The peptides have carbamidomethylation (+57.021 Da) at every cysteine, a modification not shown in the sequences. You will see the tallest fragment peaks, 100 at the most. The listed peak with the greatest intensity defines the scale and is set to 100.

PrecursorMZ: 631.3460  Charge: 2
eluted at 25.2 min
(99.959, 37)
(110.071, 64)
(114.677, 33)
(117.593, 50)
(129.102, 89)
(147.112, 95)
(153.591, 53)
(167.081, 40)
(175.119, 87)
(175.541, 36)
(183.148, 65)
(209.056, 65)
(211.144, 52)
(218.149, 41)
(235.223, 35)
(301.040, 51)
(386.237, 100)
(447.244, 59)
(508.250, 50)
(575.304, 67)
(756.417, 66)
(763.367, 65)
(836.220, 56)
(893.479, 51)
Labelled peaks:
  147.112 y1
  218.149 y2
  386.237 y4
  756.417 y7
  893.479 y8
  447.244 y8 2+
  211.144 b2
  129.102 y1-H2O
  183.148 a2
  508.250 int. HLEQ
  110.071 imm H
Candidate: LPSAHLEQPAAK
Confidence: secure, 99%
Modifications: none | Formula: C56H92N16O17 | Matched intensity: 52% | Cleavages seen: 6 of 11 | Measured neutral mass: 1260.677 Da | Residues the ladder does not order: L1-P2, S3-A4, L6-Q8, P9-A10

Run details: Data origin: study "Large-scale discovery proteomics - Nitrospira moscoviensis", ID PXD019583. Sample: Nitrospira moscoviensis. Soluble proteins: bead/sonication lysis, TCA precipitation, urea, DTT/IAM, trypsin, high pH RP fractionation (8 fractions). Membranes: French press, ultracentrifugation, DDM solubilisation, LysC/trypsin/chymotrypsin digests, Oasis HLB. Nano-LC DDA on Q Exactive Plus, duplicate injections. Digestion: trypsin.